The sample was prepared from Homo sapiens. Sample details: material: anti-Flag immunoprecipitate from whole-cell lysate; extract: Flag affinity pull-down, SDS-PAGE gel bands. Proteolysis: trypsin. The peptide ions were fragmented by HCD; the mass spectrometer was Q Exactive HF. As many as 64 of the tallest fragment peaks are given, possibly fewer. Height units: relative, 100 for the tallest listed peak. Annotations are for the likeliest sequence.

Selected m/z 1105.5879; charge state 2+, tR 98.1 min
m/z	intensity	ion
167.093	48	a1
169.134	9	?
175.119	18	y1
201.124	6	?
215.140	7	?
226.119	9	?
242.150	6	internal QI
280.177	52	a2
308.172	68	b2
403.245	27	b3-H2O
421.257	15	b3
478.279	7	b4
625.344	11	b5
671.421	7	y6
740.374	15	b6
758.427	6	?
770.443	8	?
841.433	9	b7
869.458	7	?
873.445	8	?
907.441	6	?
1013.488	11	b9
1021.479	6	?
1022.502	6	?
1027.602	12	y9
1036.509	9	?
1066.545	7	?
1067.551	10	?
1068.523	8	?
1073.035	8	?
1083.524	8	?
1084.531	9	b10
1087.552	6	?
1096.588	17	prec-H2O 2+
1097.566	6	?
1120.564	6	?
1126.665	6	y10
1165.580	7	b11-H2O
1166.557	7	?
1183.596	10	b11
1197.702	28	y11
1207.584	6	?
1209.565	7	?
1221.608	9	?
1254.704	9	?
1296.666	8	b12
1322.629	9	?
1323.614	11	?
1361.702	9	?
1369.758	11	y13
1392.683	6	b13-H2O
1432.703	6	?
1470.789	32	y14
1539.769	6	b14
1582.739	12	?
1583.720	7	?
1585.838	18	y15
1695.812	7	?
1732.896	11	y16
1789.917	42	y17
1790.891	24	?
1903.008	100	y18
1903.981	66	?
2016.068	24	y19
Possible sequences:
- [Carbamidomethyl]-HILGFDTGDAVLNEAAQILR [0.85]
- none of these [0.15]
Modifications: carbamidomethylation on the N-terminus
Molecular formula: C97H156N28O31
Theoretical neutral mass: 2209.1491 Da
Mass error: +5.5 ppm
Explained intensity: 66%
Bond coverage: 13 of 19
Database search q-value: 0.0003
Protein: RNA transcription, translation and transport factor protein (RTRAF, Q9Y224)
Residues: 186-205
Residues the ladder does not order: G8-D9, N13-E14, A15-L19